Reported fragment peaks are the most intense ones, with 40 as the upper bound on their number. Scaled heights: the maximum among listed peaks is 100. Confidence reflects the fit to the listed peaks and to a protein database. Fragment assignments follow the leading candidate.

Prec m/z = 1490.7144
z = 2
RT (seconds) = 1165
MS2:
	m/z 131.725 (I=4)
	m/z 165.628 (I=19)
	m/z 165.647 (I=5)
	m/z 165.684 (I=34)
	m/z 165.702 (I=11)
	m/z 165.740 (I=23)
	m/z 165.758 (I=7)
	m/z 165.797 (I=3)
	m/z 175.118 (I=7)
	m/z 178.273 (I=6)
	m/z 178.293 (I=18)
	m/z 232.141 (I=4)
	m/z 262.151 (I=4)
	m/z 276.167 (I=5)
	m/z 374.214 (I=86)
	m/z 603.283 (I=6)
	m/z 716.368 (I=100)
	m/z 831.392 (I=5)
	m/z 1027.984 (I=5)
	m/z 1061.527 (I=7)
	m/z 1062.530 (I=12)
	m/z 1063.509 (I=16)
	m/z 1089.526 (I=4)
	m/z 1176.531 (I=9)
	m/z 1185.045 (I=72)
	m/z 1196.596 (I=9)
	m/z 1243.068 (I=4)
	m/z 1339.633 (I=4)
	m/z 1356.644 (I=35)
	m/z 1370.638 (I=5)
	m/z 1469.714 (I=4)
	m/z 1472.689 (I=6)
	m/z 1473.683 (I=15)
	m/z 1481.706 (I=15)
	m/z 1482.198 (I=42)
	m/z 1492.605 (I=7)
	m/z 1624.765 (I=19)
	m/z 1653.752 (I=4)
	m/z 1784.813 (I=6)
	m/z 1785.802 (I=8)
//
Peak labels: 175.118 y1 +R | 232.141 y2 +G | 374.214 y4 +AA | 603.283 y7 +GGD | 716.368 y8 +L | 831.392 y9 +D | 1356.644 y15 | 1784.813 y19 | 1027.984 y22++ +GGR | 1063.509 y23++ +A | 1185.045 y25++ +NE | 1196.596 b12 | 1624.765 b16 | 1339.633 b28++ | 1176.531 y25-NH3++ | 1481.706 precursor-H2O++ | 1482.198 precursor-NH3++ | 1785.802 y19 isotope
Interpretation: LQAALDNEAGGRPAMEPGNGSLDLGGDAAGR
Confidence: fairly high
Mods: none; Calculated mass: 2979.4105 Da; Precursor mass error: +1.3 ppm; Intensity explained: 69%; Backbone bonds with an ion: 12 of 30; Stretches of unproven order: L1-D6, N7-E8, G10-R12, P13-E16, P17-L22, G25-D27

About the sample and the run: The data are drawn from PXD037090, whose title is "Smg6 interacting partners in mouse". This sample is of Mus musculus origin. Recorded for this sample: material: chromatoid body from testis; genotype: Smg6 germ-cell conditional knockout (Ngn3-Cre); extract: DDX4 immunoprecipitation (chromatoid body isolation). Peptides were generated by digestion with trypsin. Instrument: LTQ Orbitrap Elite; fragmentation: HCD.